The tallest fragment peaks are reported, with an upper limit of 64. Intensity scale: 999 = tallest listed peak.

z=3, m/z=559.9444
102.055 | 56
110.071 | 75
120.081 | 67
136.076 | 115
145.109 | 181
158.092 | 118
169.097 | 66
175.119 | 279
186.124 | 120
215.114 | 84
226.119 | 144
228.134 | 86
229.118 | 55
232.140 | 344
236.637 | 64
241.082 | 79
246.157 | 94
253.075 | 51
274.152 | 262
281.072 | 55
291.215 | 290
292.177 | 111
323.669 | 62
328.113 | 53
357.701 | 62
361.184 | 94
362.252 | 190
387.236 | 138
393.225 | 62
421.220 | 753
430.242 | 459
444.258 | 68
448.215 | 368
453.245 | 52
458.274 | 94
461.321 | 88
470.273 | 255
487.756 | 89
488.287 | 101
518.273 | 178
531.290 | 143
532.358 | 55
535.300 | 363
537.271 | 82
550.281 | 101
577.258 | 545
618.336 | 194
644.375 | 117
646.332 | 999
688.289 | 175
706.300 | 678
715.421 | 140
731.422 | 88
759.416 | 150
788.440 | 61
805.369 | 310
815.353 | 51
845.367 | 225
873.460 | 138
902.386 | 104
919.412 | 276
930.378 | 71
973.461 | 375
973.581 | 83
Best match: (itraq4)-FEPQINVEESEGR, 99%
PTMs: an iTRAQ 4-plex tag on the N-terminus
Formula: C69[13C]3H112N19[15N]O26
Monoisotopic mass: 1676.8128 Da
Precursor error: -0.8 ppm
Taxon: Mus musculus
Neutral mass: 1676.811 Da
Fragment assignments:
102.055 | 56 "imm(E)"
110.071 | 75 "n/a"
120.081 | 67 "imm(F)"
136.076 | 115 "n/a"
145.109 | 181 "cleaved tag"
158.092 | 118 "y1-NH3"
169.097 | 66 "n/a"
175.119 | 279 "y1"
186.124 | 120 "n/a"
215.114 | 84 "y2-NH3"
226.119 | 144 "int PQ"
228.134 | 86 "int IN"
229.118 | 55 "int VE"
232.140 | 344 "y2"
236.637 | 64 "n/a"
241.082 | 79 "n/a"
246.157 | 94 "n/a"
253.075 | 51 "n/a"
274.152 | 262 "n/a"
281.072 | 55 "n/a"
291.215 | 290 "n/a"
292.177 | 111 "b1"
323.669 | 62 "n/a"
328.113 | 53 "n/a"
357.701 | 62 "n/a"
361.184 | 94 "y3"
362.252 | 190 "n/a"
387.236 | 138 "n/a"
393.225 | 62 "a2"
421.220 | 753 "b2"
430.242 | 459 "n/a"
444.258 | 68 "n/a"
448.215 | 368 "y4"
453.245 | 52 "int PQIN"
458.274 | 94 "n/a"
461.321 | 88 "n/a"
470.273 | 255 "n/a"
487.756 | 89 "n/a"
488.287 | 101 "n/a"
518.273 | 178 "b3"
531.290 | 143 "n/a"
532.358 | 55 "n/a"
535.300 | 363 "n/a"
537.271 | 82 "n/a"
550.281 | 101 "n/a"
577.258 | 545 "y5"
618.336 | 194 "a4"
644.375 | 117 "n/a"
646.332 | 999 "b4"
688.289 | 175 "y6-H2O"
706.300 | 678 "y6"
715.421 | 140 "n/a"
731.422 | 88 "a5"
759.416 | 150 "b5"
788.440 | 61 "n/a"
805.369 | 310 "y7"
815.353 | 51 "n/a"
845.367 | 225 "n/a"
873.460 | 138 "b6"
902.386 | 104 "y8-NH3"
919.412 | 276 "y8"
930.378 | 71 "n/a"
973.461 | 375 "n/a"
973.581 | 83 "n/a"

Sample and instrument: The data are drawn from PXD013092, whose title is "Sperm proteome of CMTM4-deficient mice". The analysed material came from Mus musculus. Recorded for this sample: material: sperm; itraq mix: Cmtm4 knockout and wild type. Digested with trypsin. The instrument in this experiment was Q Exactive.